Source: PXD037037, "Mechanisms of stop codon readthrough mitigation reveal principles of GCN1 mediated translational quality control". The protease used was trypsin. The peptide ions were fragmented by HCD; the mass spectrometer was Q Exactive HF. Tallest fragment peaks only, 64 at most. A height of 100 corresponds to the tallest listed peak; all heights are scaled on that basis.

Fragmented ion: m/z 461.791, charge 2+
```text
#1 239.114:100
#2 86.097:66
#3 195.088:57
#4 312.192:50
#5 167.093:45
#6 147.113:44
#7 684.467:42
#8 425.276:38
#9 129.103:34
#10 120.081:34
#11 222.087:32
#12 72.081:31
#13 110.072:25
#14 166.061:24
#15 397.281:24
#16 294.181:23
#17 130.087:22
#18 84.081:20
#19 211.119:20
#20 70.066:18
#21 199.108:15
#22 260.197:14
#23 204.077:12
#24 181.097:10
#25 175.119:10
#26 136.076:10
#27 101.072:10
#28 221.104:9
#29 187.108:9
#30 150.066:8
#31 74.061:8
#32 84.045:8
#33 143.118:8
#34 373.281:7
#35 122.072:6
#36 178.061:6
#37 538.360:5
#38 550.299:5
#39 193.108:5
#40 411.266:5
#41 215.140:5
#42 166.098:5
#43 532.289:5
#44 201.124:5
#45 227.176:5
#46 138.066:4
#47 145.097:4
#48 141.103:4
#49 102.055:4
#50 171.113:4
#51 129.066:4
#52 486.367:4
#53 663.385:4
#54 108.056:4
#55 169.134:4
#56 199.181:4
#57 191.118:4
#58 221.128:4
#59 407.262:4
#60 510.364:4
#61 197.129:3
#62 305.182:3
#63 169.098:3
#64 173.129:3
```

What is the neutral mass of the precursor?
921.567 Da, i.e. (m/z − 1.00728) × 2.

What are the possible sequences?
THPTLIIK
Confidence: confident

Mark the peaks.
y1 = 147.11, y2 = 260.20, y3 = 373.28, y4 = 486.37, y6 = 684.47, y7 2+ = 411.27, b2 = 239.11, b5 = 550.30, b6 = 663.39, y1-H2O = 129.10, y1-NH3 = 130.09, b2-H2O = 221.10, b5-H2O = 532.29, a1 = 74.06, a2 = 211.12, int. PTL-H2O = 294.18, int. PTL = 312.19, int. PTLI = 425.28, int. PTLII = 538.36, immonium P = 70.07, immonium K-NH3 = 84.08, immonium L/I = 86.10, immonium H = 110.07

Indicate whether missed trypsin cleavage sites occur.
No missed cleavages.

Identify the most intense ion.
The identity of the m/z 239.114 peak is b2: the first 2 residues (TH), charge 1+.